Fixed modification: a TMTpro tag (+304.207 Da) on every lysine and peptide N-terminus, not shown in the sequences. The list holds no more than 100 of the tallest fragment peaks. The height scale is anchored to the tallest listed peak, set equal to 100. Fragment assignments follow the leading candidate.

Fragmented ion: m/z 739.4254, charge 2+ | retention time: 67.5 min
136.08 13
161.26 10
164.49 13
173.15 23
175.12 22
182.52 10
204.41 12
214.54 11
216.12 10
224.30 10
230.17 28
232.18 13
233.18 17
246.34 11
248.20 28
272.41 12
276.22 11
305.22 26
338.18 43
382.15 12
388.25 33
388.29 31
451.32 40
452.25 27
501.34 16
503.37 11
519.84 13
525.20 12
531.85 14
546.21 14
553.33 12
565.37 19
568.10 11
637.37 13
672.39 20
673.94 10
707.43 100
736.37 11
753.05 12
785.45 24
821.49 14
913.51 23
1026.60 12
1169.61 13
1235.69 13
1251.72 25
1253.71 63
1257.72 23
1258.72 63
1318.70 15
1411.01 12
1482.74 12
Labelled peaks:
- 451.32: y1 +K
- 565.37: y2 +N
- 785.45: y4 +GY
- 913.51: y5 +Q
- 1026.60: y6 +L
- 452.25: b1 +M[Oxidation]
- 501.34: b2-CH4SO
- 707.43: precursor-CH4SO++
- 136.08: imm(Y)
- 305.22: whole tag
Interpretation: M[Oxidation]LQGYNK
Match confidence: 90%
Next best: n/a
Mods: oxidation on M1; Chemical formula: C53[13C]14H110N12[15N]4O18S; Calculated mass: 1476.8256 Da; Precursor mass error: +7.2 ppm; Share of listed intensity explained: 28%; Backbone bonds with an ion: 5 of 6; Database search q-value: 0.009; Protein's organism: Mus musculus; Neutral mass: 1476.836 Da

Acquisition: This one is from Mus musculus. Conditions of this sample: run type: fraction series; material: hippocampus; fraction: 14. The peptides come from proteins digested with trypsin. The fragmentation method was HCD, and the measurements were made on Orbitrap Exploris 480.